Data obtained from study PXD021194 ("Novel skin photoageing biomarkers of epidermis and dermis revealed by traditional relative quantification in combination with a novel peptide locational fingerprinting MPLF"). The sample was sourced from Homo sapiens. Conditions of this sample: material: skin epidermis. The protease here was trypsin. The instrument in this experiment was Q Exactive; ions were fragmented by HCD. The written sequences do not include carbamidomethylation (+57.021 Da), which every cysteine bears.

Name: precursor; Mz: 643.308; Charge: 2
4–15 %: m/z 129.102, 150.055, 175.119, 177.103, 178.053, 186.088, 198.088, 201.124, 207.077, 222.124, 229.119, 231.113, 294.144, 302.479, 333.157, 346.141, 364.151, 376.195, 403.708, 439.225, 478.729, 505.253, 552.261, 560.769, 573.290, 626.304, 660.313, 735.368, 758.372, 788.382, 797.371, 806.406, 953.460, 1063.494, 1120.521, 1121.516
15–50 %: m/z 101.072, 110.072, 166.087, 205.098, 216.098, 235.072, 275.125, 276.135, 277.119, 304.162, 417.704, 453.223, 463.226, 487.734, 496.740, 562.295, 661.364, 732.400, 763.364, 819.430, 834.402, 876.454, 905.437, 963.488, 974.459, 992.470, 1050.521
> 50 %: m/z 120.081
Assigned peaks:
166.087,y1 +F
294.144,y2 +Q
660.313,y6
797.371,y7 +H
953.460,y9 +GV
205.098,b2 +FG
333.157,b3 +Q
626.304,b6 +GVH
763.364,b7 +H
834.402,b8 +A
417.704,b8++
905.437,b9 +A
453.223,b9++
992.470,b10 +S
496.740,b10++
1120.521,b11 +Q
560.769,b11++
276.135,y2-H2O
277.119,y2-NH3
364.151,y3-NH3
1121.516,y11-NH3
974.459,b10-H2O
487.734,b10-H2O++
552.261,b11-NH3++
177.103,a2
735.368,a7
806.406,a8
186.088,int. GQ
198.088,int. SQ-H2O
216.098,int. SQ
275.125,int. HH
101.072,immonium Q
110.072,immonium H
120.081,immonium F
Candidate: FGQGVHHAASQF
P(correct): 99%
Not ruled out: none
Chemical formula: C58H80N18O16 | Calculated mass: 1284.6000 Da | Share of listed intensity explained: 58% | Cleavages seen: 9 of 11 | Protein's organism: Homo sapiens | Observed mass: 1284.601 Da | Termini: one end was not made by the enzyme | Order taken from the database: F1-G2, G4-V5